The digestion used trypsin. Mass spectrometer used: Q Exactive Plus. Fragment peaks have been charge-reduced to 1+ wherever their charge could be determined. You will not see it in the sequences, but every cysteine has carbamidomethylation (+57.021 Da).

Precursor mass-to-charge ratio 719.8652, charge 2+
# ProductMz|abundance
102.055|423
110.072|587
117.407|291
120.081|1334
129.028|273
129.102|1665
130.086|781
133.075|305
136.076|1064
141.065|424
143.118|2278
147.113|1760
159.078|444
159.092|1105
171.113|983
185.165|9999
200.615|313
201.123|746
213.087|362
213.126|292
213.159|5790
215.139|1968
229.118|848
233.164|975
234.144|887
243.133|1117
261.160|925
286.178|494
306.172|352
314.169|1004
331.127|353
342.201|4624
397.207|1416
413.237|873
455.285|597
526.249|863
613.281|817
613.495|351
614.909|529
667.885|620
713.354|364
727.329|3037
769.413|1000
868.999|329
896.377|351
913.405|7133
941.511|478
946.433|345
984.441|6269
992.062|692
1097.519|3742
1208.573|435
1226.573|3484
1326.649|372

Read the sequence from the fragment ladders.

Neutral precursor mass: 1437.716 Da, from m/z 719.8652 at charge 2+.

y ions, from the C-terminus, starting at water plus a proton (19.018):
y1 147.113: +128.095 = K
y2 234.144: +87.031 = S
y3 397.207: +163.063 = Y
y4 526.249: +129.042 = E
y5 613.281: +87.032 = S
y6 727.329: +114.048 = N
y7 913.405: +186.076 = W
y8 984.441: +71.036 = A
y9 1097.519: +113.078 = L/I
y10 1226.573: +129.054 = E
MH+ exceeds the last y ion by 212.15, corresponding to maybe L/I + V; order not shown

b series (read from the N-terminus; start 1.007, a proton):
b2 213.159: +212.152 = maybe L/I + V; order not shown
b3 342.201: +129.042 = E
b4 455.285: +113.084 = L/I

So far the sequence reads [212.152 Da]ELAWNSEYSK, with masses in place of the unread parts. L is written for L/I.

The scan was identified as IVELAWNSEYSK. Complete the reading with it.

IV weighs 212.152, for the gap of 212.152.
Whole peptide: calculated 1437.714 Da, measured 1437.716.

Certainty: 99%
Peak labels: 147.113 [y(1) +K] | 234.144 [y(2) +S] | 397.207 [y(3) +Y] | 526.249 [y(4) +E] | 613.281 [y(5) +S] | 727.329 [y(6) +N] | 913.405 [y(7) +W] | 984.441 [y(8) +A] | 1097.519 [y(9) +L] | 1226.573 [y(10) +E] | 213.159 [b(2) +IV] | 342.201 [b(3) +E] | 455.285 [b(4) +L] | 129.102 [y(1)-H2O] | 130.086 [y(1)-NH3] | 896.377 [y(7)-NH3] | 185.165 [a(2)] | 201.123 [internal VE-CO] | 215.139 [internal EL-CO] | 229.118 [internal VE] | 243.133 [internal EL] | 314.169 [internal ELA] | 413.237 [internal VELA] | 102.055 [imm. E] | 136.076 [imm. Y] | 159.092 [imm. W]